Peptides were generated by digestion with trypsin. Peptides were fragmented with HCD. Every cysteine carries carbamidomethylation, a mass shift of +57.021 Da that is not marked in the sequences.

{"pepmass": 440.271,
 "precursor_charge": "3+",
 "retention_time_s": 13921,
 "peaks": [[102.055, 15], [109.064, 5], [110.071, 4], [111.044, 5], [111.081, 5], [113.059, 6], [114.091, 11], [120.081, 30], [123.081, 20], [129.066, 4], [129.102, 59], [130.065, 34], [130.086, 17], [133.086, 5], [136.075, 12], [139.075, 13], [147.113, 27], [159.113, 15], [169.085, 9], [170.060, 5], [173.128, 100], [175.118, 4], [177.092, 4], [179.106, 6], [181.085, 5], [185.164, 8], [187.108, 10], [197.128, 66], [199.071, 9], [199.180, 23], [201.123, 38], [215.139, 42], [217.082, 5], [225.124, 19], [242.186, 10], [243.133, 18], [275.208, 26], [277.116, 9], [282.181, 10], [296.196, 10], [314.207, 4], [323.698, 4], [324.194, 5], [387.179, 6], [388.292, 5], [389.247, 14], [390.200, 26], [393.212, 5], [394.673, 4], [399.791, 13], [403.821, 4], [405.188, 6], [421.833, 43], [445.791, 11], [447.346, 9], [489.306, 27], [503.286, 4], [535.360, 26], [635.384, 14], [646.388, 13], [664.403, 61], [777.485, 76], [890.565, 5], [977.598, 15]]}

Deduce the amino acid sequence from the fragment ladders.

The uncharged mass of the precursor at m/z 440.271 (3+) is 1317.791 Da.

y ladder from the C-terminus, baseline water + proton = 19.018:
y1 147.113: +128.095 = K
y2 275.208: +128.095 = K
y3 388.292: +113.084 = L/I
y4 535.360: +147.068 = F
y5 664.403: +129.043 = E
y6 777.485: +113.082 = L/I
y7 890.565: +113.080 = L/I
y8 977.598: +87.033 = S
Step from the final y ion to the whole peptide (MH+): 341.20 = unidentified residues

So far the sequence reads [341.20]SLLEFLKK, with masses in place of the unread parts. L is written for L/I.

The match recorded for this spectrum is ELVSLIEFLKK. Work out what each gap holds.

The gap of 341.20 is ELV, calculated 341.195.
Total: 1317.791 Da calculated, 1317.791 Da from the precursor.

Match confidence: 99%
Peak identities:
- 102.055: a_1
- 120.081: imm F
- 129.102: y_1-H2O
- 130.086: y_1-NH3
- 147.113: y_1
- 159.113: internal VS-CO
- 173.128: internal SL-CO
- 187.108: internal VS
- 201.123: internal SL
- 215.139: a_2
- 225.124: b_2-H2O
- 242.186: internal LK
- 243.133: b_2
- 275.208: y_2
- 277.116: internal EF
- 314.207: a_3
- 323.698: y_5-H2O(2+)
- 324.194: b_3-H2O
- 388.292: y_3
- 389.247: y_6(2+)
- 390.200: internal IEF
- 445.791: y_7(2+)
- 489.306: y_8(2+)
- 503.286: internal LIEF
- 535.360: y_4
- 646.388: y_5-H2O
- 664.403: y_5
- 777.485: y_6
- 890.565: y_7
- 977.598: y_8